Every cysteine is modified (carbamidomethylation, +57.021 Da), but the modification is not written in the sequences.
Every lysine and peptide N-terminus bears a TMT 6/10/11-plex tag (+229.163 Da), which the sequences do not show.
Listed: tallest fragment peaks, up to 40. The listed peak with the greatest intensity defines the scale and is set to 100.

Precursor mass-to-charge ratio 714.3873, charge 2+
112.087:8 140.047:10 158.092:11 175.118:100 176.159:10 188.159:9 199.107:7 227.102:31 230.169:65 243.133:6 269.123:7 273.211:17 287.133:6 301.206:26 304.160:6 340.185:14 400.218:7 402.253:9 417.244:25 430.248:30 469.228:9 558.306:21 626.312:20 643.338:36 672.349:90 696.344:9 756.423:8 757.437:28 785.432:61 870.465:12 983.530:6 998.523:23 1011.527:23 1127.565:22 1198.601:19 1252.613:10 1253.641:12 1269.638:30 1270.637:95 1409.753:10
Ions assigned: 175.118 -> y1; 672.349 -> b4; 230.169 -> whole tag; 785.432 -> b5; 643.338 -> y5; 227.102 -> internal PE; 430.248 -> b2; 757.437 -> a5; 301.206 -> b1; 417.244 -> y3; 998.523 -> y8; 1011.527 -> b7; 1127.565 -> y9; 558.306 -> b3; 626.312 -> y5-NH3; 273.211 -> a1; 340.185 -> internal IPE; 870.465 -> y7; 158.092 -> y1-NH3; 469.228 -> internal PEIE; 402.253 -> a2; 112.087 -> immonium R-NH3; 756.423 -> y6; 199.107 -> internal PE-CO; 400.218 -> y3-NH3; 287.133 -> y2-NH3; 304.160 -> y2; 983.530 -> a7; 243.133 -> internal EI
Best hit: AEQNIPEIER
Est. probability: 99%
Close rivals: n/a
Modifications: only the fixed ones | Monoisotopic mass: 1426.7619 Da | Explained intensity: 77% | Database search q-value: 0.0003 | From protein: Laminin subunit gamma-1 (NEMVEDRAFT_v1g119462, A7SIF3) | Neutral mass: 1426.760 Da | Stretches of unproven order: P6-E7

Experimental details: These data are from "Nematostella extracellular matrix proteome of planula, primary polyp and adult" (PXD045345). Source organism: Nematostella vectensis. Sample details: material: decellularized mesoglea (extracellular matrix). Proteins were digested with trypsin. MS used: Q Exactive.